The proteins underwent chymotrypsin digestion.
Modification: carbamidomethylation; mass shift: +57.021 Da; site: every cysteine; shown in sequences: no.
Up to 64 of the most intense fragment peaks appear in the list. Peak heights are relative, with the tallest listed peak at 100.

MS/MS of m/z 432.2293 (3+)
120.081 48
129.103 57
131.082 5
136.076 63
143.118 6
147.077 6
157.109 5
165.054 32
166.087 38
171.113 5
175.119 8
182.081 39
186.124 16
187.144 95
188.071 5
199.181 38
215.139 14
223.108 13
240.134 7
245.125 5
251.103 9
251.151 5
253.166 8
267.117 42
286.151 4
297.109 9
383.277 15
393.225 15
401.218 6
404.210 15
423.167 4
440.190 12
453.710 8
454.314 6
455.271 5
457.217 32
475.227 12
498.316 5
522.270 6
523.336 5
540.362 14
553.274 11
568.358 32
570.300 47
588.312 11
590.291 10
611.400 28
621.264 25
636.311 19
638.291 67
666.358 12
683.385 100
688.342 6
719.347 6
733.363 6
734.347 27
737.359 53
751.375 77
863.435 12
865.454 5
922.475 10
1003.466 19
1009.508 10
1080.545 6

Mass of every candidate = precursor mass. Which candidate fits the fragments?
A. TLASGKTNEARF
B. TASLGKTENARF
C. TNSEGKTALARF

It's A: TLASGKTNEARF. Matched ions (b and y): 10 for A, 6 for B and 2 for C.

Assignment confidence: 99%
Annotation: 120.081 F immonium, 166.087 y1+, 187.144 a2+, 215.139 b2+, 393.225 y3+, 401.218 GKTN internal, 522.270 y4+, 588.312 y11-H2O++, 636.311 y5+, 719.347 y6-H2O+, 737.359 y6+, 865.454 y7+, 922.475 y8+, 1009.508 y9+, 1080.545 y10+